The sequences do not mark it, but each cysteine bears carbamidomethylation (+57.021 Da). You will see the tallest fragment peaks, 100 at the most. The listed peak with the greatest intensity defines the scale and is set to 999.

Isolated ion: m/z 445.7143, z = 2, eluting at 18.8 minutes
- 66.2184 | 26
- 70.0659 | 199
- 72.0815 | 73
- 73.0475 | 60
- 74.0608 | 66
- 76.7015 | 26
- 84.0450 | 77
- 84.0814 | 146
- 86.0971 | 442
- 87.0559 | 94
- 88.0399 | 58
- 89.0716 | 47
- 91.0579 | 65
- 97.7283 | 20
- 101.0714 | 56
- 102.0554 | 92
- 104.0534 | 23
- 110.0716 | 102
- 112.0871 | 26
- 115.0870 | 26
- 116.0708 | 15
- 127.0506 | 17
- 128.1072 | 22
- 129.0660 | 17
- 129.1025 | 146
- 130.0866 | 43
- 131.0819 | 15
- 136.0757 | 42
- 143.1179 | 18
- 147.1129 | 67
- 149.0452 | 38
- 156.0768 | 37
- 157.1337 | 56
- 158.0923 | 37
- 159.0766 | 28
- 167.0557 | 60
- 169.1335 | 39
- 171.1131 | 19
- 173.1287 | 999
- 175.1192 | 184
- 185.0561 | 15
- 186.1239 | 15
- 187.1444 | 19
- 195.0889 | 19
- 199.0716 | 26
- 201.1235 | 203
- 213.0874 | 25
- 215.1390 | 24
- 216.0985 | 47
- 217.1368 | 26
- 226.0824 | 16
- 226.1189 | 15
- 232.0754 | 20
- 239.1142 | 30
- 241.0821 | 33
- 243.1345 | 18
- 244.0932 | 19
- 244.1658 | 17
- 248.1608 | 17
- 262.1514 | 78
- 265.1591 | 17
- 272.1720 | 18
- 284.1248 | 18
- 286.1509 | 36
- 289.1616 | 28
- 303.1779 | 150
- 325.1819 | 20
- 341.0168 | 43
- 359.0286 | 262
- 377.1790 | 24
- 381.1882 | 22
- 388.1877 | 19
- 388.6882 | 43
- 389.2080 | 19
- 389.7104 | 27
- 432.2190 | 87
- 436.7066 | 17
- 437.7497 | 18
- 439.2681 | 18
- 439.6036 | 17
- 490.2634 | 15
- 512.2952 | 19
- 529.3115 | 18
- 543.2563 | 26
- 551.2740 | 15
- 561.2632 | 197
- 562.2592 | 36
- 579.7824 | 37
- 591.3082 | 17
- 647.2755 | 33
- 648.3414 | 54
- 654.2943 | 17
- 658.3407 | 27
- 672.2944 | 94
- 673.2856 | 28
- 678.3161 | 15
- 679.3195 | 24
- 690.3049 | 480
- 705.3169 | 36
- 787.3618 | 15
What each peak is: a2 = 173.1287 | y5 = 690.3049 | L/I immonium = 86.0971 | b2 = 201.1235 | y4 = 561.2632 | y1 = 175.1192 | y2 = 303.1779 | y5-H2O = 672.2944 | E immonium = 102.0554 | y3 = 432.2190 | E-H2O immonium = 84.0450 | Q immonium = 101.0714 | y1-NH3 = 158.0923 | y2-NH3 = 286.1509 | y5-NH3 = 673.2856 | R-NH3 immonium = 112.0871 | y4-H2O = 543.2563 | int. LE-CO = 215.1390 | int. LE = 243.1345 | precursor-H2O^2+ = 436.7066
Call: SLEEEQR
Estimated confidence: 0.95
Alternative assignments: none
Formula: C35H59N11O16
Precursor mass error: -0.1 ppm
Matched intensity: 51%
Backbone bonds with an ion: 5 of 6
Protein match: Rho guanine nucleotide exchange factor 7 (Arhgef7, Q9ES28)
Position in protein: 830-836
Neutral mass: 889.414 Da
Order not fixed by the main ion series: S1-L2

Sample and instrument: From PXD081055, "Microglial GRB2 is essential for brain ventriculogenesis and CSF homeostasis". Sample: Mus musculus. The sample: material: whole brain; genotype: wild type (Grb2 fl/fl control). Digestion: trypsin. Peptides were fragmented with HCD and the spectra were recorded on Q Exactive Plus.